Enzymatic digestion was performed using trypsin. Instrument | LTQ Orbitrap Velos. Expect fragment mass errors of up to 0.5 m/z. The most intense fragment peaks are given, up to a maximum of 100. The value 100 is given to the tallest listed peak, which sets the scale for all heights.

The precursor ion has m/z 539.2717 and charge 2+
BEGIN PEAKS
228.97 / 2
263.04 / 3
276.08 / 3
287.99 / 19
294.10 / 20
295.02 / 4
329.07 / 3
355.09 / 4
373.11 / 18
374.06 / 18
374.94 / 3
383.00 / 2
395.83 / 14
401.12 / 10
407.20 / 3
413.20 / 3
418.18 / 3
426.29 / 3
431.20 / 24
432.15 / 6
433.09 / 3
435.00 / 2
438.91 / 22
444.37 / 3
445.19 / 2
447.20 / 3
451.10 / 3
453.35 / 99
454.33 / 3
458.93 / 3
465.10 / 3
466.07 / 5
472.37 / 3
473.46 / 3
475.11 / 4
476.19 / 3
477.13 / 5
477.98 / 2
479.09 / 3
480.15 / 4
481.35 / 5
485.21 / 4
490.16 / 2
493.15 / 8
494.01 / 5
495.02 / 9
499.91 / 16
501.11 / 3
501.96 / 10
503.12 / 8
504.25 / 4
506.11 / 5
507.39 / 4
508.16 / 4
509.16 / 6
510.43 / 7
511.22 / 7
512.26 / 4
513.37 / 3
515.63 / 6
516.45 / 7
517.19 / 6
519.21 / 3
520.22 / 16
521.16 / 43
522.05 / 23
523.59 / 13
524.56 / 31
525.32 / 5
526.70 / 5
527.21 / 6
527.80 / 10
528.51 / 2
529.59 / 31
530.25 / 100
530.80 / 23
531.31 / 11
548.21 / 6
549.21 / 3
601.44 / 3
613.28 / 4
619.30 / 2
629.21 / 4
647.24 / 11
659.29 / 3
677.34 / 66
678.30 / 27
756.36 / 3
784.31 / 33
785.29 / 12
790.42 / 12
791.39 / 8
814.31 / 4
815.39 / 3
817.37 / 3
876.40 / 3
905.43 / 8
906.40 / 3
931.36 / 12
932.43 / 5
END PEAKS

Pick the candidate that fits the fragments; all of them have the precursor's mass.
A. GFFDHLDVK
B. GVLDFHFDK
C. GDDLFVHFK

Answer: C (GDDLFVHFK). Count the b and y ions that match: 3 for A, 3 for B and 16 for C.

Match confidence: very high
Fragment annotation: y2-H2O (276.08) | b3 (287.99) | y2 (294.10) | a4 (373.11) | y6(2+) (395.83) | b4 (401.12) | y3-H2O (413.20) | y3 (431.20) | y3 M+1 (432.15) | y7(2+) (453.35) | a5 (520.22) | b5 (548.21) | b5 M+1 (549.21) | b6-H2O (629.21) | b6 (647.24) | y5 (677.34) | y5 M+1 (678.30) | b7 (784.31) | b7 M+1 (785.29) | y6 (790.42) | y6 M+1 (791.39) | y7 (905.43) | y7 M+1 (906.40) | b8 (931.36) | b8 M+1 (932.43)